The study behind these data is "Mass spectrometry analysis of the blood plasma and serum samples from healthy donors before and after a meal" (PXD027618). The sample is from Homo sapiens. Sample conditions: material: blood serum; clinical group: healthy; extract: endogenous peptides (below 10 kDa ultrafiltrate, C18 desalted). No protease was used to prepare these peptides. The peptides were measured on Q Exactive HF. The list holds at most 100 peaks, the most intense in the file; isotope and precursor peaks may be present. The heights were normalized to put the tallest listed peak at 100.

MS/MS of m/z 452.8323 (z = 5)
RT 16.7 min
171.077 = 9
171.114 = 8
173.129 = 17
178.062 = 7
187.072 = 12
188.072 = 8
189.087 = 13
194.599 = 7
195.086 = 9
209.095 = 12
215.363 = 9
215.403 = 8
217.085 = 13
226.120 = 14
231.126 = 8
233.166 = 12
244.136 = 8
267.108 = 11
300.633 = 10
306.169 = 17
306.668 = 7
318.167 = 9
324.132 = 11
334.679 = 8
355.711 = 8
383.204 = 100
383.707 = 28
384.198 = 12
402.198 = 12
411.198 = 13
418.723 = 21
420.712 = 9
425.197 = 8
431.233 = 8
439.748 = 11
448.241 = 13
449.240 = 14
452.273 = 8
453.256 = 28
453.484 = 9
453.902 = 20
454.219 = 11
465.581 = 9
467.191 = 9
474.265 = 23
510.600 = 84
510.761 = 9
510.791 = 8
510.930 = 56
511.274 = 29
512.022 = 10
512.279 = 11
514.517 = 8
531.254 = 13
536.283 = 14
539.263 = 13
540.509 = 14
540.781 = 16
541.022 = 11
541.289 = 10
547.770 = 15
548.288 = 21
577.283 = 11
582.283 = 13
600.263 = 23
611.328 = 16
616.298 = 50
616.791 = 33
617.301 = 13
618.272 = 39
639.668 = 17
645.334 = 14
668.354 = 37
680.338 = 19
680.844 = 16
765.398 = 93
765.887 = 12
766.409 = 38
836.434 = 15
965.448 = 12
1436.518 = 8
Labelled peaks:
* 318.167 = y3 +PTT
* 474.265 = y4 +R
* 611.328 = y5 +H
* 306.169 = y5++
* 668.354 = y6 +G
* 334.679 = y6++
* 765.398 = y7 +P
* 383.204 = y7++
* 836.434 = y8 +A
* 418.723 = y8++
* 547.770 = y10++ +EE
* 616.298 = y11++ +H
* 411.198 = y11+++
* 680.338 = y12++ +K
* 510.600 = y14+++ +GI
* 548.288 = y15+++ +L
* 217.085 = b2 +TD
* 402.198 = b4 +KG
* 618.272 = b6 +ES
* 539.263 = y10-NH3++
* 600.263 = b6-H2O
* 300.633 = b6-H2O++
* 189.087 = a2
* 171.114 = int LG
* 187.072 = int GE
* 195.086 = int GH
* 226.120 = int APG
* 267.108 = int HE
* 448.241 = int PGHR
* 467.191 = int HEEA
* 306.668 = y5++ isotope
* 383.707 = y7++ isotope
* 510.930 = y14+++ isotope
* 680.844 = y12++ isotope
Shortlist:
1) TDKGESLGIKHEEAPGHRPTT - very strong, 99%
Modifications: none; Calculated mass: 2259.1244 Da; Error: +0.3 ppm; Explained intensity: 59%; Cleavages seen: 13 of 20; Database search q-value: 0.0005; From protein: Cysteine and glycine-rich protein 1 (CSRP1, P21291); Residues: 82-102; Taxon: Homo sapiens; Observed mass: 2259.125 Da